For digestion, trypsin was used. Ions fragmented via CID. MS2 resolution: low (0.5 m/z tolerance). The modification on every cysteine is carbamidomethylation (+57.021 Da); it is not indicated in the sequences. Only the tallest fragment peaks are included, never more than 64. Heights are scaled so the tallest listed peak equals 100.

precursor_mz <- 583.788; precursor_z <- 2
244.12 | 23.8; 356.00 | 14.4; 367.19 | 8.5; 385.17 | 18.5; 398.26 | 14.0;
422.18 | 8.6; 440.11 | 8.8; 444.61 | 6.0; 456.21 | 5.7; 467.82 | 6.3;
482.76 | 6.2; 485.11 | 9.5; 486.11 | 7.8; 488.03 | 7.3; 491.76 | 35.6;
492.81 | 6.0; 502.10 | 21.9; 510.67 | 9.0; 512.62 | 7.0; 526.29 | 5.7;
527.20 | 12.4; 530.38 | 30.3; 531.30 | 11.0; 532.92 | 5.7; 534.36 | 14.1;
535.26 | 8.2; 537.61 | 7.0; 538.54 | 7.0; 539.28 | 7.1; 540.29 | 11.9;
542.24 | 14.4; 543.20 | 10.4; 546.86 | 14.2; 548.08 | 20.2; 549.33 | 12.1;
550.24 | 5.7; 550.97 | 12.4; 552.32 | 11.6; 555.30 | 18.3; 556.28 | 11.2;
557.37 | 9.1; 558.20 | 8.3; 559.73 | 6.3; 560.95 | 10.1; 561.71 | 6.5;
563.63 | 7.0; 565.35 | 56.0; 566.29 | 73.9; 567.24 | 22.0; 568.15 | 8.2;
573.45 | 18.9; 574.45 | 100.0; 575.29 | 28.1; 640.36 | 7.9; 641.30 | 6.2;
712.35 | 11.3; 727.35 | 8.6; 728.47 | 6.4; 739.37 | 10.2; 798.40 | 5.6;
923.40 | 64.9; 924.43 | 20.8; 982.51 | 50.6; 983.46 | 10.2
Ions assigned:
244.12	y2+
422.18	b5-H2O+
440.11	b5+
456.21	y4+
491.76	y10++
526.29	y5-NH3+
527.20	b6+
540.29	y11++
574.45	prec-H2O++
640.36	y6+
727.35	y7+
798.40	y8+
923.40	b10+
924.43	b10+ isotope
982.51	y10+
983.46	y10+ isotope
Sequence: SPPSASPSPDPK 0.99
Formula: C50H79N13O19; Matched intensity: 37%; Backbone bonds with an ion: 7 of 11; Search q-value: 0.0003; Order not fixed by the main ion series: P3-S4, P7-S8, P9-D10, P11-K12